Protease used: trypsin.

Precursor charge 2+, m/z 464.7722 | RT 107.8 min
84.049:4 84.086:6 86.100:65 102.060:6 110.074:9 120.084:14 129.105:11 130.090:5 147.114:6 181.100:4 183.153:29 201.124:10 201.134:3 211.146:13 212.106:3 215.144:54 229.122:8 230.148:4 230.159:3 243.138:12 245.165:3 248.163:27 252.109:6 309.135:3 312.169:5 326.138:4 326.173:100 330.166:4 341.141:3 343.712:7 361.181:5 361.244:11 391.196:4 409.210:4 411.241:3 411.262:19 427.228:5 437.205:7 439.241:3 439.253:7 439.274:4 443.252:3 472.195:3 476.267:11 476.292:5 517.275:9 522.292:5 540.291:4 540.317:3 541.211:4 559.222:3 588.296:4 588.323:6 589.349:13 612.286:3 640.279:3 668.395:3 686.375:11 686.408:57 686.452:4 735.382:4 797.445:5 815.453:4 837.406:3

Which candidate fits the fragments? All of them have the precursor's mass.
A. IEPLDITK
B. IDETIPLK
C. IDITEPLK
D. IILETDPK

Candidate A: IEPLDITK. Matches (b and y ions) = 9 for A, 3 for B, 4 for C and 2 for D.

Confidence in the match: near certain, 99%
Matched peaks:
* 147.114 = y1 +K
* 248.163 = y2 +T
* 361.244 = y3 +I
* 476.267 = y4 +D
* 589.349 = y5 +L
* 686.408 = y6 +P
* 343.712 = y6++
* 815.453 = y7 +E
* 243.138 = b2 +IE
* 230.148 = y2-H2O
* 668.395 = y6-H2O
* 797.445 = y7-H2O
* 326.173 = internal-PLD
* 330.166 = internal-DIT
* 439.253 = internal-PLDI
* 443.252 = internal-LDIT